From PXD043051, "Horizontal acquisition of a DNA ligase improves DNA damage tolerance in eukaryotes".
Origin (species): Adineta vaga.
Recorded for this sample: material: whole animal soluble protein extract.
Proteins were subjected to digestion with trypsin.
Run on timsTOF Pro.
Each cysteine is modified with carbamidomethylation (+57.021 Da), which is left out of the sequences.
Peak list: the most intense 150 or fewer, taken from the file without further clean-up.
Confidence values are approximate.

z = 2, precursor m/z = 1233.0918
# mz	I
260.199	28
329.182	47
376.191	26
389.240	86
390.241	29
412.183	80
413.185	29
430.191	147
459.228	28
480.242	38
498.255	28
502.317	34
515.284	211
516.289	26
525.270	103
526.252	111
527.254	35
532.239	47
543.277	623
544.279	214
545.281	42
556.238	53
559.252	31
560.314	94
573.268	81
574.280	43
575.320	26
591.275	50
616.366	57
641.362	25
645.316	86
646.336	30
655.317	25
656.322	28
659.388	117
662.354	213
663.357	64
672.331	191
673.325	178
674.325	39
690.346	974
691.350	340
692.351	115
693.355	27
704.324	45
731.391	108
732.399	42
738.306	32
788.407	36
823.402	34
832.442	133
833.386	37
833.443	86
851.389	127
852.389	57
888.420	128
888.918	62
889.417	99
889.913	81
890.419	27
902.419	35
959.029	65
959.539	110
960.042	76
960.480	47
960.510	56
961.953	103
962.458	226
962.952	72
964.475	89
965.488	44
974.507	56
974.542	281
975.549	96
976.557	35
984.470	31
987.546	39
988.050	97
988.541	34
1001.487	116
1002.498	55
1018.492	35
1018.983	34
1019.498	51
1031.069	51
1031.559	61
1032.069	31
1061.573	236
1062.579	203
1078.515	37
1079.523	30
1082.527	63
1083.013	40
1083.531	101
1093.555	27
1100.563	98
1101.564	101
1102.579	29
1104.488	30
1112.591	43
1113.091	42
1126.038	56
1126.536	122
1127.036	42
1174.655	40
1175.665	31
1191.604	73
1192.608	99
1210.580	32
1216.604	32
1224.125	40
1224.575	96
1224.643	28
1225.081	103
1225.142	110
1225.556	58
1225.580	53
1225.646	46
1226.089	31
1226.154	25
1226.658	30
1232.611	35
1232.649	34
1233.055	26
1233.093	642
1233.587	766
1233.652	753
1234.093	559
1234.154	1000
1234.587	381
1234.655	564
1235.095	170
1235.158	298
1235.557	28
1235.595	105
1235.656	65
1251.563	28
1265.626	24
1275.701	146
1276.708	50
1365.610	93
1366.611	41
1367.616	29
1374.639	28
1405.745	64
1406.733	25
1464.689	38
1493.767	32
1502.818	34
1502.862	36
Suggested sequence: DVSQLFPDVVNCMQTDNLELK (very high)
Modifications: only the fixed ones | Precursor mass error: +3.1 ppm | Share of listed intensity explained: 55% | Stretches of unproven order: D1-V2, P7-D8, L20-K21
Fragment annotation: {"690.346": "b6", "1233.587": "p^2 iso1", "1233.093": "p^2", "543.277": "b5", "1234.093": "p^2 iso2", "1234.587": "p^2 iso3", "691.350": "b6 iso1", "962.458": "y16^2 iso1", "544.279": "b5 iso1", "662.354": "a6", "515.284": "a5", "672.331": "b6-H2O", "673.325": "b6-NH3", "430.191": "b4", "832.442": "y7", "888.420": "y15^2", "1126.536": "y19^2 iso1", "1001.487": "b9", "692.351": "b6 iso2", "526.252": "b5-NH3", "731.391": "y6", "1225.081": "p-NH3^2 iso1", "961.953": "y16^2", "525.270": "b5-H2O", "1083.531": "b10-NH3", "1101.564": "b10 iso1", "889.417": "y15^2 iso2", "1100.563": "b10", "1224.575": "p-NH3^2", "1365.610": "y11", "389.240": "y3", "833.443": "y7 iso1", "889.913": "y15^2 iso3", "412.183": "b4-H2O", "962.952": "y16^2 iso2", "663.357": "a6 iso1", "1082.527": "y18^2", "888.918": "y15^2 iso1", "616.366": "y5", "1126.038": "y19^2", "960.510": "y8", "1002.498": "b9 iso1", "1225.580": "p-NH3^2 iso2", "329.182": "int(SQL)", "545.281": "b5 iso2", "732.399": "y6 iso1", "1127.036": "y19^2 iso2", "1366.611": "y11 iso1", "674.325": "b6-NH3 iso1", "1464.689": "y12", "527.254": "b5-NH3 iso1", "902.419": "b8", "1018.492": "y17^2", "502.317": "y4", "1226.089": "p-NH3^2 iso3", "984.470": "b9-NH3", "1367.616": "y11 iso2", "413.185": "b4-H2O iso1", "390.241": "y3 iso1", "260.199": "y2", "1374.639": "b12", "1251.563": "y10", "693.355": "b6 iso3", "516.289": "a5 iso1"}